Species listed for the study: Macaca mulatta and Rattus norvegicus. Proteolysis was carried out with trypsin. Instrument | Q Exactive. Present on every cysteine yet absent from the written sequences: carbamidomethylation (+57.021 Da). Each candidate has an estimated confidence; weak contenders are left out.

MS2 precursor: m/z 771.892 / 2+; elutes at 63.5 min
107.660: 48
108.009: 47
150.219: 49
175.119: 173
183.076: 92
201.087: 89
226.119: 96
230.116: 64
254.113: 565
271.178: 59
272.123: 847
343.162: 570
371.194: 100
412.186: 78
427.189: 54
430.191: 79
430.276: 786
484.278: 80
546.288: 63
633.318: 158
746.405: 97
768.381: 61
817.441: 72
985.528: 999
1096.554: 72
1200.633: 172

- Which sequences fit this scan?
  [Acetyl]-ASAASQPAALSAEQAK (99%)

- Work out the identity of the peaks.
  {"183.076": "b2-H2O", "201.087": "b2", "226.119": "internal QP", "230.116": "internal SAA", "254.113": "b3-H2O", "272.123": "b3", "343.162": "b4", "412.186": "b5-H2O", "430.191": "b5", "546.288": "y5", "633.318": "y6", "746.405": "y7", "817.441": "y8", "985.528": "y10", "1096.554": "y11-NH3", "1200.633": "y12"}

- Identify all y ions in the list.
  y5, y6, y7, y8, y10 and y12.

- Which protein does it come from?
  Protein C10 (C11H12orf57, F6SIQ2, Macaca mulatta), residues 2 to 17.

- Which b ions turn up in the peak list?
  b2, b3, b4 and b5.

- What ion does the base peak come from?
  You are looking at y10 at m/z 985.528, which corresponds to the last 10 residues (PAALSAEQAK), charge 1+.